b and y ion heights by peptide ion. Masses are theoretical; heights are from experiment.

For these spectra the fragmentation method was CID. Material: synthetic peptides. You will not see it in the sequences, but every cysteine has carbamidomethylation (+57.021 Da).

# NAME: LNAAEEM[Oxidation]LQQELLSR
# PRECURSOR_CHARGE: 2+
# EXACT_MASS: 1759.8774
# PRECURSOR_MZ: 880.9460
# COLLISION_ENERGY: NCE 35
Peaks
262.151 = 24 y2
299.171 = 9 b3
370.208 = 7 b4
375.235 = 59 y3
437.243 = 2 y7++
488.319 = 47 y4
499.251 = 10 b5
567.303 = 8 y9++
617.362 = 65 y5
628.294 = 10 b6
631.824 = 6 y10++
696.345 = 6 y11++
731.864 = 19 y12++
745.420 = 100 y6
767.383 = 58 y13++
775.329 = 21 b7
824.404 = 18 y14++
873.479 = 38 y7
888.413 = 6 b8
986.563 = 55 y8
1016.472 = 34 b9
1133.598 = 57 y9
1144.530 = 33 b10
1262.641 = 78 y10
1273.573 = 32 b11
1386.657 = 51 b12
1391.683 = 51 y11
1462.721 = 24 y12
1499.741 = 56 b13
1533.758 = 8 y13
1586.773 = 17 b14

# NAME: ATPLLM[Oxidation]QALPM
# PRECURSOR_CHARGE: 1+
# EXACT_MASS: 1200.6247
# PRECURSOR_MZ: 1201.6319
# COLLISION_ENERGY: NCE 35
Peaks
383.229 = 1 b4
431.232 = 1 y4
496.313 = 1 b5
559.291 = 1 y5
643.348 = 1 b6
706.326 = 1 y6
771.407 = 2 b7
819.410 = 1 y7
842.444 = 10 b8
932.494 = 1 y8
955.528 = 100 b9
1029.547 = 10 y9
1052.581 = 5 b10
1130.595 = 1 y10

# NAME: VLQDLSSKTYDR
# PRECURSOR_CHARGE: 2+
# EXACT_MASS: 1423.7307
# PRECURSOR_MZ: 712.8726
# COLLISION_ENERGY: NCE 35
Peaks
213.160 = 4 b2
290.146 = 2 y2
341.218 = 5 b3
385.196 = 2 y6++
428.712 = 3 y7++
436.248 = 1 b8++
453.209 = 21 y3
456.245 = 19 b4
485.254 = 13 y8++
486.772 = 1 b9++
542.767 = 12 y9++
554.257 = 48 y4
568.303 = 1 b10++
569.329 = 9 b5
606.796 = 94 y10++
625.817 = 1 b11++
656.361 = 5 b6
663.338 = 56 y11++
682.352 = 24 y5
743.393 = 3 b7
769.384 = 44 y6
856.416 = 100 y7
871.488 = 5 b8
969.500 = 48 y8
972.536 = 8 b9
1084.527 = 57 y9
1135.599 = 3 b10
1212.585 = 29 y10
1250.626 = 34 b11
1325.670 = 1 y11

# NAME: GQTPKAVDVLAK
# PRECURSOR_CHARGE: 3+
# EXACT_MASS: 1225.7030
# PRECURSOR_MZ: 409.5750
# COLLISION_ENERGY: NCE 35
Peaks
147.113 = 3 y1
166.121 = 1 y3++
186.087 = 8 b2
215.655 = 2 y4++
218.150 = 1 y2
273.168 = 2 y5++
287.135 = 2 b3
292.164 = 1 b6++
322.703 = 2 y6++
331.234 = 6 y3
341.698 = 5 b7++
358.221 = 2 y7++
422.269 = 1 y8++
430.302 = 3 y4
448.745 = 2 b9++
470.795 = 11 y9++
505.287 = 1 b10++
512.283 = 14 b5
521.319 = 100 y10++
540.806 = 2 b11++
545.329 = 9 y5
583.320 = 3 b6
585.348 = 1 y11++
644.398 = 1 y6
682.388 = 1 b7
715.435 = 1 y7
797.415 = 1 b8
843.530 = 1 y8
896.484 = 1 b9

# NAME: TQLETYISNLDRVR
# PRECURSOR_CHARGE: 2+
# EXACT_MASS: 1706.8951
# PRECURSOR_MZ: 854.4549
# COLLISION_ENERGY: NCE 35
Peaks
274.187 = 18 y2
343.198 = 11 b3
430.241 = 100 y7++
430.288 = 100 y3
472.240 = 5 b4
486.783 = 3 y8++
545.315 = 3 y4
568.315 = 8 y9++
573.288 = 5 b5
618.838 = 75 y10++
658.399 = 4 y5
683.360 = 15 y11++
717.865 = 1 b12++
736.351 = 12 b6
739.902 = 28 y12++
767.399 = 2 b13++
772.442 = 7 y6
803.931 = 5 y13++
859.474 = 2 y7
936.467 = 4 b8
972.559 = 9 y8
1050.510 = 4 b9
1135.622 = 4 y9
1163.594 = 9 b10
1236.670 = 8 y10
1278.621 = 15 b11
1365.712 = 4 y11
1434.722 = 15 b12
1478.796 = 3 y12
1533.791 = 33 b13

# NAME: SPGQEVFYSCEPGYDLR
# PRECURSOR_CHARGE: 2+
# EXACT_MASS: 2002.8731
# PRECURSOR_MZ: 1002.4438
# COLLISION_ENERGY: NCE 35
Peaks
288.203 = 8 y2
370.172 = 3 b4
403.230 = 5 y3
499.215 = 5 b5
505.224 = 1 y8++
566.293 = 3 y4
598.283 = 11 b6
623.315 = 3 y5
630.272 = 1 y10++
720.367 = 100 y6
745.352 = 14 b7
753.340 = 1 y12++
849.410 = 19 y7
881.891 = 3 y14++
908.415 = 19 b8
910.401 = 8 y15++
958.928 = 15 y16++
995.447 = 1 b9
1009.441 = 13 y8
1096.473 = 81 y9
1155.478 = 7 b10
1259.536 = 75 y10
1284.520 = 42 b11
1381.573 = 1 b12
1406.604 = 81 y11
1438.594 = 2 b13
1505.673 = 25 y12
1601.658 = 5 b14
1634.716 = 13 y13
1716.685 = 17 b15
1762.774 = 1 y14
1819.796 = 3 y15
1829.769 = 3 b16

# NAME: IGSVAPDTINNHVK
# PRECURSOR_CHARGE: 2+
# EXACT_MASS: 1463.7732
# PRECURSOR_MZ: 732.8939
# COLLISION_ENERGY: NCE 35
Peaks
246.181 = 1 y2
258.145 = 1 b3
357.213 = 1 b4
383.240 = 3 y3
413.233 = 1 y7++
428.250 = 7 b5
470.746 = 1 y8++
497.283 = 2 y4
519.272 = 7 y9++
525.303 = 1 b6
554.791 = 10 y10++
604.325 = 4 y11++
610.307 = 1 b12++
611.326 = 5 y5
640.330 = 5 b7
647.841 = 7 y12++
659.841 = 3 b13++
676.352 = 5 y13++
724.410 = 16 y6
741.378 = 1 b8
825.458 = 9 y7
854.462 = 1 b9
940.485 = 3 y8
968.505 = 1 b10
1037.537 = 100 y9
1082.548 = 1 b11
1108.575 = 22 y10
1207.643 = 1 y11
1219.607 = 2 b12
1294.675 = 1 y12
1318.675 = 2 b13

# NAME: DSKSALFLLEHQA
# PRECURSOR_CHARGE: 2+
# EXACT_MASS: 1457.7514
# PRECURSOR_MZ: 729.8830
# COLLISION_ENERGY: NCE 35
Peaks
218.114 = 2 y2
331.161 = 5 b3
355.172 = 23 y3
375.195 = 1 b7++
418.193 = 8 b4
429.229 = 1 y7++
484.215 = 19 y4
488.279 = 1 b9++
489.230 = 9 b5
521.290 = 1 y9++
552.800 = 1 b10++
597.299 = 49 y5
602.314 = 28 b6
621.330 = 20 b11++
628.854 = 35 y11++
672.370 = 100 y12++
685.359 = 83 b12++
710.383 = 52 y6
749.383 = 17 b7
857.452 = 73 y7
862.467 = 31 b8
970.536 = 39 y8
975.551 = 24 b9
1041.573 = 27 y9
1104.594 = 18 b10
1128.605 = 54 y10
1241.652 = 22 b11
1256.700 = 1 y11

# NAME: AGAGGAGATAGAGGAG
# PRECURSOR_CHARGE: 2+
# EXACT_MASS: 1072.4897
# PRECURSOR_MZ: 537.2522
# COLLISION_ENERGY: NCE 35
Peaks
200.103 = 4 b3
204.098 = 6 y3
257.124 = 6 b4
261.119 = 29 y4
314.146 = 10 b5
332.156 = 9 y5
385.183 = 21 b6
389.178 = 50 y6
442.204 = 6 b7
460.215 = 46 y7
513.242 = 53 b8
561.263 = 63 y8
614.289 = 50 b9
632.300 = 9 y9
685.326 = 56 b10
689.321 = 24 y10
742.348 = 14 b11
760.358 = 6 y11
813.385 = 82 b12
817.380 = 6 y12
870.406 = 24 b13
874.401 = 13 y13
927.428 = 100 b14
945.438 = 1 y14
998.465 = 1 b15

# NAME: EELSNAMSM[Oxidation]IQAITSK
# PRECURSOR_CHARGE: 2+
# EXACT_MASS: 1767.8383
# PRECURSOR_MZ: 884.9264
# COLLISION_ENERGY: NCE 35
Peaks
259.092 = 3 b2
335.193 = 97 y3
372.177 = 7 b3
448.277 = 37 y4
454.250 = 10 y8++
459.209 = 5 b4
519.314 = 47 y5
563.286 = 4 y10++
573.251 = 9 b5
598.804 = 3 y11++
644.289 = 16 b6
647.372 = 84 y6
655.826 = 10 y12++
699.342 = 22 y13++
755.884 = 100 y14++
760.456 = 68 y7
775.329 = 16 b7
820.405 = 42 y15++
862.361 = 75 b8
907.492 = 4 y8
994.524 = 8 y9
1009.396 = 15 b9
1122.481 = 34 b10
1125.564 = 98 y10
1196.601 = 63 y11
1250.539 = 19 b11
1310.644 = 45 y12
1321.576 = 16 b12
1397.676 = 50 y13
1434.660 = 77 b13
1510.760 = 5 y14
1535.708 = 11 b14
1622.740 = 9 b15